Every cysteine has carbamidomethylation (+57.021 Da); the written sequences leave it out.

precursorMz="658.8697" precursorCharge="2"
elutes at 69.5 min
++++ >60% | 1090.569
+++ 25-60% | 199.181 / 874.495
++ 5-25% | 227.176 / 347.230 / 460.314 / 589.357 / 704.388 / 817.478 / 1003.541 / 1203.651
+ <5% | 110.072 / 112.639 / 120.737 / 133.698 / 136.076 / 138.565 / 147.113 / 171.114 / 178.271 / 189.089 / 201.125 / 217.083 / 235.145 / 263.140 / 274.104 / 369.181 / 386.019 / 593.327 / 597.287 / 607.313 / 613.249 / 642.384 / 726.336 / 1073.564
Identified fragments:
147.113  y1 +K
347.230  y3 +SI
460.314  y4 +L
589.357  y5 +E
704.388  y6 +D
874.495  y8 +GI
1003.541  y9 +E
1090.569  y10 +S
1203.651  y11 +L
227.176  b2 +IL
593.327  y11-H2O++
199.181  a2
171.114  int. GI
189.089  int. SE-CO
201.125  int. LS
217.083  int. SE
274.104  int. SEG
Potential peptides:
  ILSEGIDELSIK, probability 0.99
Mods: none
Formula: C58H101N13O21
Theoretical neutral mass: 1315.7235 Da
Error: +1.0 ppm
Share of listed intensity explained: 85%

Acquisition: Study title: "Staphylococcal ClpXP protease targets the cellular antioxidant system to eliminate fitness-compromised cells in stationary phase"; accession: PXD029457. organism=Staphylococcus aureus. Peptides were produced with trypsin as the protease. Instrument of acquisition: Orbitrap Fusion Lumos.